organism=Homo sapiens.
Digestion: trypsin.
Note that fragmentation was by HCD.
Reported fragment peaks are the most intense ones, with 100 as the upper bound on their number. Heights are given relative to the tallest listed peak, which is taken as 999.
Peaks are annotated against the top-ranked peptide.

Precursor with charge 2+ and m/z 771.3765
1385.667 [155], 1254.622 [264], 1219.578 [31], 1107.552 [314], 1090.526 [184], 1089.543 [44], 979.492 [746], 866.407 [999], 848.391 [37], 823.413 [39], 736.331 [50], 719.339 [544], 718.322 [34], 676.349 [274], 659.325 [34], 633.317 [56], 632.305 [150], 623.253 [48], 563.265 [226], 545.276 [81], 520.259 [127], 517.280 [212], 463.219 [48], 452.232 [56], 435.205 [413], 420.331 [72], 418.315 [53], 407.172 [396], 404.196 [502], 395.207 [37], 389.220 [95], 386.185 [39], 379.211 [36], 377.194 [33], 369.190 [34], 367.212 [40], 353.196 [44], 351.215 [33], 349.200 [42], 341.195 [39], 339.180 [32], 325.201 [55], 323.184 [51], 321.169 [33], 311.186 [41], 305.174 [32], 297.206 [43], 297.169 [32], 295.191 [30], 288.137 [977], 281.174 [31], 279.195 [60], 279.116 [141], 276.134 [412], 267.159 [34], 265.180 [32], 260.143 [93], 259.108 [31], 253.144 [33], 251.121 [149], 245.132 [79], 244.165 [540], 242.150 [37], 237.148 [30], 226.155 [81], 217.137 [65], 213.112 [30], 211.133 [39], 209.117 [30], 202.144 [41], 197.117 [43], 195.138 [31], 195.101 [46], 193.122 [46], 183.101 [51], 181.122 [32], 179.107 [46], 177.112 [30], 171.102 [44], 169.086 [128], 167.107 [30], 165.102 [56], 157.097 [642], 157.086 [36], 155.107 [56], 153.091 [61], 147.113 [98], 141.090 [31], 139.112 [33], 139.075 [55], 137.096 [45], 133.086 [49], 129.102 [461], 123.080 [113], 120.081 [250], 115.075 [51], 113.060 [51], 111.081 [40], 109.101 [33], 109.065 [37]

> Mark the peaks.
y1 (147.113); y2 (244.165); y3 (404.196); y4 (517.280); y5 (632.305); y6 (719.339); y7 (866.407); y8 (979.492); y9 (1107.552); y10 (1254.622); y11 (1385.667); b1 (157.097); b2 (288.137); b3 (435.205); b4 (563.265); b5 (676.349); b6 (823.413); y2-H2O (226.155); y3-H2O (386.185); y7-H2O (848.391); y9-H2O (1089.543); y9-NH3 (1090.526); y9-H2O²⁺ (545.276); b5-NH3 (659.325); a1 (129.102); a2 (260.143); internal-QL (242.150); internal-MF-CO (251.121); internal-FQ (276.134); internal-MF (279.116); internal-FQL (389.220); internal-MFQ (407.172); internal-LFSD (463.219); internal-MFQL (520.259); immonium F (120.081)

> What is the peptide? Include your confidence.
(carb)-IMFQLFSDIC(cam)PK (confidence 99%)

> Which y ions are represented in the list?
y1, y2, y3, y4, y5, y6, y7, y8, y9, y10 and y11.

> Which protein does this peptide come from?
NK-tumor recognition protein (NKTR, P30414), residues 23 to 34.